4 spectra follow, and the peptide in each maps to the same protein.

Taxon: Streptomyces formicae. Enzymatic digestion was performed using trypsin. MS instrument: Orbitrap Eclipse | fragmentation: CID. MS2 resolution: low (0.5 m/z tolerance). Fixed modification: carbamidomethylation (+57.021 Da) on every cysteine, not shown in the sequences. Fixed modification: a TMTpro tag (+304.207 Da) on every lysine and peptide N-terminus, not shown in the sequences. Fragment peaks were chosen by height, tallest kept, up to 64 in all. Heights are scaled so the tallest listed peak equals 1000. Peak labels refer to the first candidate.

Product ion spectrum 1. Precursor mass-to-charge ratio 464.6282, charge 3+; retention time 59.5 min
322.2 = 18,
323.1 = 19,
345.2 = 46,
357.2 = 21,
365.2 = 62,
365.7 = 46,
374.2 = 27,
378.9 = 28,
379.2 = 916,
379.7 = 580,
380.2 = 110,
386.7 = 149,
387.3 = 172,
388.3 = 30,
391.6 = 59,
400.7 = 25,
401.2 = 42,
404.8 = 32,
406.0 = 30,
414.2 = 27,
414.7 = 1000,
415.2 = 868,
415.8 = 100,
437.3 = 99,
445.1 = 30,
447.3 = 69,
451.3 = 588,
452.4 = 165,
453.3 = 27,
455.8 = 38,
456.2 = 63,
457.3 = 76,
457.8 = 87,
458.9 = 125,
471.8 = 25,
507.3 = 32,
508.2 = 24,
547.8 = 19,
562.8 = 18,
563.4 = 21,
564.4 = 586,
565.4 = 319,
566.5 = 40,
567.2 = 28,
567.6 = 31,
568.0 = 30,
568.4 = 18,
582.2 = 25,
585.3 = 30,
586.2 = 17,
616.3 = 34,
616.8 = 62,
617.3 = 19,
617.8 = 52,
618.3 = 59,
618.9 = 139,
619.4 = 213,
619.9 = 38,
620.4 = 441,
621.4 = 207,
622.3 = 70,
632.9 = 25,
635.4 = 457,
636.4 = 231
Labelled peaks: 451.3 [y1 +K], 564.4 [y2 +I], 635.4 [y3 +A], 386.7 [y4 2+ +H], 507.3 [b2 +MA], 620.4 [b3 +L], 379.2 [b4 2+ +H], 414.7 [b5 2+ +A], 458.9 [precursor-H2O 3+], 452.4 [y1 13C], 621.4 [b3 13C], 636.4 [y3 13C]
Rank 1: MALHAIK
Confidence: 0.95

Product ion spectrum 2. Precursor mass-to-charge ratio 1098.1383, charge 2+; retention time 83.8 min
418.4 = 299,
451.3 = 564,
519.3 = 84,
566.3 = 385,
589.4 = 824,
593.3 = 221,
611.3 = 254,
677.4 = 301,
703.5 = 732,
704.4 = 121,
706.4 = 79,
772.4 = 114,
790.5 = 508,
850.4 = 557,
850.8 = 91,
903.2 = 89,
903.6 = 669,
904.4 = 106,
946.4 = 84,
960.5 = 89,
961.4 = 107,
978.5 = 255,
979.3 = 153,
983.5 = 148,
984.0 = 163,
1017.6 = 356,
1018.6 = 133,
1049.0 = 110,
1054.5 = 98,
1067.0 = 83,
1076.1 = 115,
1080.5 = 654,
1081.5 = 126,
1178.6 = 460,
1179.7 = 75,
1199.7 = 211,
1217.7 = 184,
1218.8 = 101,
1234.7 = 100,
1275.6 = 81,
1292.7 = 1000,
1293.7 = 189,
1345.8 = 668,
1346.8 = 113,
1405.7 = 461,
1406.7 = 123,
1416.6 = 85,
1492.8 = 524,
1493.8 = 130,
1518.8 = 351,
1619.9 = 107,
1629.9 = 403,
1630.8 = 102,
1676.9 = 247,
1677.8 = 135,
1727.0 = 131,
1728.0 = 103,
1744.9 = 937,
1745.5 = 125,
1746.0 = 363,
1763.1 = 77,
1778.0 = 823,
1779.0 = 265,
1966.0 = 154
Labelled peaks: 451.3 [y1 +K], 566.3 [y2 +D], 703.5 [y3 +H], 850.4 [y4 +F], 978.5 [y5 +Q], 1178.6 [y7 +SL], 1292.7 [y8 +N], 1405.7 [y9 +I], 1518.8 [y10 +L], 1619.9 [y11 +T], 1676.9 [y12 +G], 1778.0 [y13 +T], 418.4 [b1 +I], 519.3 [b2 +T], 677.4 [b4 +GT], 790.5 [b5 +L], 903.6 [b6 +I], 1017.6 [b7 +N], 1217.7 [b9 +SL], 1345.8 [b10 +Q], 1492.8 [b11 +F], 1629.9 [b12 +H], 1744.9 [b13 +D], 960.5 [y5-H2O], 961.4 [y5-NH3], 1275.6 [y8-NH3], 772.4 [b5-H2O], 1199.7 [b9-H2O], 1727.0 [b13-H2O], 704.4 [y3 13C], 904.4 [b6 13C], 979.3 [y5 13C], 1018.6 [b7 13C], 1179.7 [y7 13C], 1218.8 [b9 13C], 1293.7 [y8 13C], 1346.8 [b10 13C], 1406.7 [y9 13C], 1493.8 [b11 13C], 1630.8 [b12 13C], 1677.8 [y12 13C], 1728.0 [b13-H2O 13C], 1779.0 [y13 13C]
Rank 1: ITGTLINSLQFHDK
Confidence: 0.99

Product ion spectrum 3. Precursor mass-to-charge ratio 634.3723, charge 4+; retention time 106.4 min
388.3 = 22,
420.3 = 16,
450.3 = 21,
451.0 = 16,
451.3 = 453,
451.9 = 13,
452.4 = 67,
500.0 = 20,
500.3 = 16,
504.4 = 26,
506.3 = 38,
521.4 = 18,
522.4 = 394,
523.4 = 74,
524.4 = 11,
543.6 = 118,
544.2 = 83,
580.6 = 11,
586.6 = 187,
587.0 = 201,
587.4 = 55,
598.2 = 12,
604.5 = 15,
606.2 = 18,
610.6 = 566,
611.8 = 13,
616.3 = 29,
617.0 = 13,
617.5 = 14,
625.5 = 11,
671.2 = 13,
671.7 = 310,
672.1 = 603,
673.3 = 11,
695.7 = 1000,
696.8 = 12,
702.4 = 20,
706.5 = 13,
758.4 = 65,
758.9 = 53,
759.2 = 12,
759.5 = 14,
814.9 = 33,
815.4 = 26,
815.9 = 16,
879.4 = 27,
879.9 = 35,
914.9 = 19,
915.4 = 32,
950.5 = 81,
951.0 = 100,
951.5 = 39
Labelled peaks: 451.3 [y1 +K], 522.4 [y2 +A], 814.9 [b12 2+], 879.4 [b13 2+ +E], 951.0 [b15 2+ +AA], 504.4 [y2-H2O], 523.4 [y2 13C]
Rank 1: DLRPDDLTATIIEAALAK
Confidence: 0.99

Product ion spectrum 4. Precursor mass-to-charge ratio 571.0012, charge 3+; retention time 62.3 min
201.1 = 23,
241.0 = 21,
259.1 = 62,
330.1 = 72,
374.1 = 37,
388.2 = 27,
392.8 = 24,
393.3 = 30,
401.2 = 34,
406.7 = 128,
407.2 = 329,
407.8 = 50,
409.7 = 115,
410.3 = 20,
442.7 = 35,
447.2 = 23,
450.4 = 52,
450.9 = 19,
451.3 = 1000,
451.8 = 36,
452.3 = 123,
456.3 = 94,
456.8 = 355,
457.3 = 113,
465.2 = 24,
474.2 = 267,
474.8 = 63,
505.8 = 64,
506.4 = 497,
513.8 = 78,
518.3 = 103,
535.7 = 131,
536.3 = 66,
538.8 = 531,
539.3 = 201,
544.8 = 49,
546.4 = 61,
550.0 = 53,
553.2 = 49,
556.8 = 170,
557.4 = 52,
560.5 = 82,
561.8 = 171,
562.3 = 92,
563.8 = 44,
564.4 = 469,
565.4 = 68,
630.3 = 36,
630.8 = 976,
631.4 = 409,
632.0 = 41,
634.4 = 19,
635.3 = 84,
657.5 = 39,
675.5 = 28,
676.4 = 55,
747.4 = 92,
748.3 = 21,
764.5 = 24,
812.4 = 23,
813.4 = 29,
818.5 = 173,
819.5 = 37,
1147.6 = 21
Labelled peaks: 451.3 [y1 +K], 564.4 [y2 +I], 635.3 [y3 +A], 764.5 [y4 +E], 634.4 [b3 +SQN], 747.4 [b4 +L], 818.5 [b5 +A], 409.7 [b5 2+], 538.8 [b7 2+ +EE], 1147.6 [b8 +A], 630.8 [b9 2+ +I], 546.4 [y2-H2O], 465.2 [b6-H2O 2+], 565.4 [y2 13C], 748.3 [b4 13C], 819.5 [b5 13C]
Rank 1: SQNLAEEAIK
Confidence: 0.99

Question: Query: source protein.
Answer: 3-ketoacyl-CoA thiolase, Acetyl-CoA acetyltransferase (KY5_3277, A0A291Q9Z2).

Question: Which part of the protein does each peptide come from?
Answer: DLRPDDLTATIIEAALAK (24-41), MALHAIK (99-105), SQNLAEEAIK (197-206), ITGTLINSLQFHDK (369-382).

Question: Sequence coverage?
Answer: 49 of 405 residues; coverage 12%.